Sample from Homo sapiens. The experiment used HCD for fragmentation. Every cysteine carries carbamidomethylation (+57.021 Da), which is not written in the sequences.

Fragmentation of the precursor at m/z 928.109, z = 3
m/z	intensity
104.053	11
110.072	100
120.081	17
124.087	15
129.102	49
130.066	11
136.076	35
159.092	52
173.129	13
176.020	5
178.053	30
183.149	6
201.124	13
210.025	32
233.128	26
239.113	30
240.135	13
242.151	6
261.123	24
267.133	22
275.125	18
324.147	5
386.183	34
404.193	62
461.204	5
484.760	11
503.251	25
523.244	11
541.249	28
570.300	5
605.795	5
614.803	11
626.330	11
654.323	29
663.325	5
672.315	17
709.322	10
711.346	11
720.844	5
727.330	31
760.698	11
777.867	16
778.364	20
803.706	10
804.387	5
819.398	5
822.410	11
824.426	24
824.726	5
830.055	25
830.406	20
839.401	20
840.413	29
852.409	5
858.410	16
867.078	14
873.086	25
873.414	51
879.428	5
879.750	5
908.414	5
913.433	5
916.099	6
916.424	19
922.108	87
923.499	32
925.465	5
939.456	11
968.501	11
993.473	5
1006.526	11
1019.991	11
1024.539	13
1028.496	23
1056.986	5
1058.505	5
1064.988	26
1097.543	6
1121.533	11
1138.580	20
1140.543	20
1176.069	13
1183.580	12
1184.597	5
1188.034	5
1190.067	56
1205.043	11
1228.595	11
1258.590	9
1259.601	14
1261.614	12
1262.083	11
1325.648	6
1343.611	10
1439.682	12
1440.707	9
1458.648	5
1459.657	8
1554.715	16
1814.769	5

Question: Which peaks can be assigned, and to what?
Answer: 267.133 [y2], 404.193 [y3], 541.249 [y4], 727.330 [y5], 840.413 [y6], 968.501 [y7], 484.760 [y7(2+)], 1097.543 [y8], 1228.595 [y9], 614.803 [y9(2+)], 1343.611 [y10], 672.315 [y10(2+)], 1458.648 [y11], 1140.543 [y18(2+)], 1205.043 [y19(2+)], 803.706 [y19(3+)], 1261.614 [y20(2+)], 261.123 [b2], 503.251 [b4], 923.499 [b8], 1024.539 [b9], 1138.580 [b10], 1439.682 [b12], 1554.715 [b13], 777.867 [b13(2+)], 1814.769 [b15], 1028.496 [b17(2+)], 1121.533 [b18(2+)], 1190.067 [b19(2+)], 1258.590 [b20(2+)], 386.183 [y3-H2O], 523.244 [y4-H2O], 709.322 [y5-H2O], 822.410 [y6-H2O], 605.795 [y9-H2O(2+)], 1006.526 [b9-H2O], 654.323 [b11-NH3(2+)], 711.346 [b12-H2O(2+)], 1019.991 [b17-NH3(2+)], 233.128 [a2], 922.108 [precursor-H2O(3+)], 239.113 [internal HT], 275.125 [internal HH], 324.147 [internal WH], 461.204 [internal WHH], 104.053 [immonium M], 110.072 [immonium H], 120.081 [immonium F], 136.076 [immonium Y], 159.092 [immonium W], 778.364 [b13(2+) isotope], 1459.657 [y11 isotope]

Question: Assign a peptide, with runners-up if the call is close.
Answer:
- YPIEHGIITNWDDMEKIWHHTF: 98%